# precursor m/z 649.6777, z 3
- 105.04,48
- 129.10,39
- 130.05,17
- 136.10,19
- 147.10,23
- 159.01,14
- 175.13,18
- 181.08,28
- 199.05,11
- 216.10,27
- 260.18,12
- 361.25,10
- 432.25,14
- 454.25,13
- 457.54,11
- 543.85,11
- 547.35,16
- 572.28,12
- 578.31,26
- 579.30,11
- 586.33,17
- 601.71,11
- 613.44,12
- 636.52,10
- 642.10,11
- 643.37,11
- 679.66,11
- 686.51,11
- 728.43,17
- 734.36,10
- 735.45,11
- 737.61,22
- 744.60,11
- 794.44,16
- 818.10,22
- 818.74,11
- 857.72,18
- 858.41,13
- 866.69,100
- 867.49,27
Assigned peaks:
147.10: y1
260.18: y2
361.25: y3
181.08: y3^2
432.25: y4
547.35: y5
818.10: y14^2
866.69: y15^2
216.10: b2
129.10: y1-18
199.05: b2-17
136.10: Y immonium
Candidate sequences:
#1 SQPSLRPKDYEVDATLK 99%
Modified residues: none; Monoisotopic mass: 1946.0109 Da; Mass error: +0.2 ppm; Intensity explained: 43%; Bonds covered: 7 of 16; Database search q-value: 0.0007; Protein: Collagen alpha-2(I) chain (Col1a2, Q01149); Protein positions: 1130-1146; Species: Mus musculus; Measured neutral mass: 1946.011 Da; Residues whose order the peaks leave open: S1-Q2, S4-V12

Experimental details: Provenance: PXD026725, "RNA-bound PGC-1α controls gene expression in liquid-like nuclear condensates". Organism(s): Mus musculus. Protein digestion was performed with trypsin. Fragment m/z values are accurate only to about 0.5.